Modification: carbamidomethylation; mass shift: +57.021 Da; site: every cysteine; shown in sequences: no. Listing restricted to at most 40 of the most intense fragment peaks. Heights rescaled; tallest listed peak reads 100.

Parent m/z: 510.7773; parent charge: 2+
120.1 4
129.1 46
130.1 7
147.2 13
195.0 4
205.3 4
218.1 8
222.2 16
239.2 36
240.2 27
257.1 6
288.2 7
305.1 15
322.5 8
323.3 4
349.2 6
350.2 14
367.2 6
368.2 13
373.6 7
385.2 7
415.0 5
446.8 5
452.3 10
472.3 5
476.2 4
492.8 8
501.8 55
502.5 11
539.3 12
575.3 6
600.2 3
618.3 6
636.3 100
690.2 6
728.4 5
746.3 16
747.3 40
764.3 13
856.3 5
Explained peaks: 120.1 -> imm F, 129.1 -> y1-H2O, 147.2 -> y1, 218.1 -> y2, 239.2 -> b2-H2O, 257.1 -> b2, 288.2 -> y3-NH3, 305.1 -> y3, 367.2 -> b3-H2O, 368.2 -> b3-NH3, 385.2 -> b3, 446.8 -> y8++, 452.3 -> y4, 501.8 -> parent-H2O++, 539.3 -> y5, 618.3 -> y6-H2O, 636.3 -> y6, 746.3 -> y7-H2O, 747.3 -> y7-NH3, 764.3 -> y7, 856.3 -> b8-H2O
Leading candidate: QKQPSFSAK
Est. probability: 0.99
Calculated mass: 1019.5400 Da
Precursor error: +0.1 ppm
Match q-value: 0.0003
Observed mass: 1019.540 Da

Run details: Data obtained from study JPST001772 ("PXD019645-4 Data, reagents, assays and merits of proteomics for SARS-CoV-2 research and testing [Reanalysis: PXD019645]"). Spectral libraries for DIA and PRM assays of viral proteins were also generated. The digest was prepared with trypsin. MS/MS acquired on Orbitrap Fusion Lumos. Fragment m/z values are accurate only to about 0.5.